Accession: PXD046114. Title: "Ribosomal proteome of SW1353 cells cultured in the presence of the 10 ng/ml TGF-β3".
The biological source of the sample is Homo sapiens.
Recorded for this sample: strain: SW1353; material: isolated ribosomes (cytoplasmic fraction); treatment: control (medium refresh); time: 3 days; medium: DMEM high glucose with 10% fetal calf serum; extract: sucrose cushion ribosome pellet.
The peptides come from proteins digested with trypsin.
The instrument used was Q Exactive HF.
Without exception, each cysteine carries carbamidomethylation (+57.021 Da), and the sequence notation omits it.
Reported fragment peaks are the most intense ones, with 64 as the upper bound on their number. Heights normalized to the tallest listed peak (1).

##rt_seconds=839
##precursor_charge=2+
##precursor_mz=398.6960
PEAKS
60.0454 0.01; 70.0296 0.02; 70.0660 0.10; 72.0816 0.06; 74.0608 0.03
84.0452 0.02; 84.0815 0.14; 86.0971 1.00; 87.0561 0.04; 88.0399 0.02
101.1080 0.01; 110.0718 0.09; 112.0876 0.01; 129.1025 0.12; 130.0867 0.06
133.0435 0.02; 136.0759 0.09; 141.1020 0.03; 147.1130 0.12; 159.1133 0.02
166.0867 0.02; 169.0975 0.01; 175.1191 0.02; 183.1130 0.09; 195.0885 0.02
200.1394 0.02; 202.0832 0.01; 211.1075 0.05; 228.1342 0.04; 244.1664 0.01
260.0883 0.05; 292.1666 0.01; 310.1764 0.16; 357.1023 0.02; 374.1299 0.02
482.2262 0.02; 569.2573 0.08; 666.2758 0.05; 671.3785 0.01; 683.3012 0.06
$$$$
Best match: LNSGDYK
P(correct): 99%
Competing matches: none in contention
Elemental formula: C34H53N9O13
Calculated monoisotopic mass: 795.3763 Da
Explained intensity: 78%
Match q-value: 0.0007
From protein: Staphylococcal nuclease domain-containing protein 1 (SND1, Q7KZF4)
Species: Homo sapiens
Stretches of unproven order: G4-D5
Interpreted peaks: imm S (60.0454), imm K-NH3 (84.0815), imm L/I (86.0971), imm N (87.0561), imm D (88.0399), imm K (101.1080), y1-H2O (129.1025), y1-NH3 (130.0867), imm Y (136.0759), y1 (147.1130), a2 (200.1394), internal-NS (202.0832), b2-NH3 (211.1075), b2 (228.1342), internal-SGD (260.0883), y2-H2O (292.1666), y2 (310.1764), internal-NSGD (374.1299), y4 (482.2262), y5 (569.2573), y6-NH3 (666.2758), y6 (683.3012)